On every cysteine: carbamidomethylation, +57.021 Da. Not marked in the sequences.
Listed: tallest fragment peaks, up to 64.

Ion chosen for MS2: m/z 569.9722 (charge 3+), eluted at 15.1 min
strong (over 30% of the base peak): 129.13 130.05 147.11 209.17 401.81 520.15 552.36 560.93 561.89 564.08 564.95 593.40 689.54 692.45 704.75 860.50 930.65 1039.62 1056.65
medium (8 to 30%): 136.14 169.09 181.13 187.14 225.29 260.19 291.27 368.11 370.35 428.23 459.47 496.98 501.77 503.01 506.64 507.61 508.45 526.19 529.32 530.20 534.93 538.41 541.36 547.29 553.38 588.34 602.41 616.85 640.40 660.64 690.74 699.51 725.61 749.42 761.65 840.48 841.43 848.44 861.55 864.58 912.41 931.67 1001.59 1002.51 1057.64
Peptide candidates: {"EGISHKPVGNTEAQLK": 0.99}
Modified residues: none; Elemental formula: C73H122N22O25; Theoretical neutral mass: 1706.8951 Da; Mass error: -0.2 ppm; Share of listed intensity explained: 38%; Backbone bonds with an ion: 10 of 15; Neutral mass: 1706.895 Da
Peak identities: 129.13 [y1-18], 147.11 [y1], 169.09 [b2-18], 187.14 [b2], 260.19 [y2], 370.35 [y3-18], 459.47 [y4], 560.93 [b11(2+)], 564.08 [prec-18(3+)], 588.34 [y5], 689.54 [y6], 704.75 [y13(2+)], 749.42 [b7], 761.65 [y14(2+)], 848.44 [b8], 860.50 [y8], 861.55 [y8+i], 1001.59 [b10-18], 1056.65 [y10], 1057.64 [y10+i]

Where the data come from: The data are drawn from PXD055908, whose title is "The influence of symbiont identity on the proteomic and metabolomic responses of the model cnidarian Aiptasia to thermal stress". Sample species: Exaiptasia diaphana. The study asks how the identity of the dinoflagellate symbiont (native Breviolum minutum versus non-native Symbiodinium microadriaticum or Durusdinium trenchii) shapes the host proteome and metabolome response of the anemone Aiptasia to heat stress. Inoculated anemones were kept at control temperature or ramped to 32 °C, with 5 replicate jars per symbiont and temperature, and the host fraction was analysed. Host fraction separated from symbionts by centrifugation, freeze-dried; proteins from metabolite-extraction pellet by filter-aided prep (SDC, reduction, alkylation, trypsin), C18 desalting; nanoLC C18 gradient, Orbitrap Fusion Lumos DDA top-20 HCD, ion-trap MS2. Sample conditions: material: host tissue fraction (symbionts removed). The protein sample was treated with trypsin for digestion. Note that the data were acquired on Orbitrap Fusion Lumos with HCD fragmentation. Fragment tolerance: 0.5 m/z.